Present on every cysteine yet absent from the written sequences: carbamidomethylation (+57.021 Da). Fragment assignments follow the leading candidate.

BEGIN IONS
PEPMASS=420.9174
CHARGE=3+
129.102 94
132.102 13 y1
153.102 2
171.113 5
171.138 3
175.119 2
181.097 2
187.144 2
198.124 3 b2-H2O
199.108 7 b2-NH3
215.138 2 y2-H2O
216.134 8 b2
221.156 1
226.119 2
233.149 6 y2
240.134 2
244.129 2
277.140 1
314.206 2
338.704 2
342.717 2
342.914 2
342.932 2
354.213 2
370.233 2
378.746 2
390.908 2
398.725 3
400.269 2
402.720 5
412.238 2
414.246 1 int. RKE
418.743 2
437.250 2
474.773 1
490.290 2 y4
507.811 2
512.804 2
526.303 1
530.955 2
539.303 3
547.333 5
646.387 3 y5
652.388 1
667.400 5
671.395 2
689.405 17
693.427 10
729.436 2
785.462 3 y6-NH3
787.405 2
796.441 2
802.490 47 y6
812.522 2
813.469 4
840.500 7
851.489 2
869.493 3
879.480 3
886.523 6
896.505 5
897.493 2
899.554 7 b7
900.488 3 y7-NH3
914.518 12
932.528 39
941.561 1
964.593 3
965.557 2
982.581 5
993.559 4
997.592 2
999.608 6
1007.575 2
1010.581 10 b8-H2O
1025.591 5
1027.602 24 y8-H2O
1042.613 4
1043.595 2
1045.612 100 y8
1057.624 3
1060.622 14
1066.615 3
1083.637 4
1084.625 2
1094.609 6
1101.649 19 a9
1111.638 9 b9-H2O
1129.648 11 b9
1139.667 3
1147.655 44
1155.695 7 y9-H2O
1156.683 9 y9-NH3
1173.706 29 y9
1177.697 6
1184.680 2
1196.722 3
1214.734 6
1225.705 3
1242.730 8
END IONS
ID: SKKDRRKETL, firm
Theoretical neutral mass: 1259.7310 Da; Precursor mass error: -0.5 ppm; Intensity explained: 42%; Protein match: DUF1014-domain-containing protein (CELE_Y41D4B.11, Q95Y11); Taxon: Caenorhabditis elegans; Neutral mass: 1259.730 Da

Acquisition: The sample originates from Caenorhabditis elegans. Experimental condition: strain: syp-4::ha(ie29); gfp::cosa-1(meIs8); genotype: HA-tagged SYP-4, GFP-tagged COSA-1; material: meiotic nuclei from germline; time: young adult (48 hours after L1); medium: peptone-enriched nematode growth medium with E. coli OP50; treatment: bait: anti-HA antibody (SYP-4::HA); extract: anti-HA immunoprecipitation, in-gel digestion. Protease for the digest: chymotrypsin.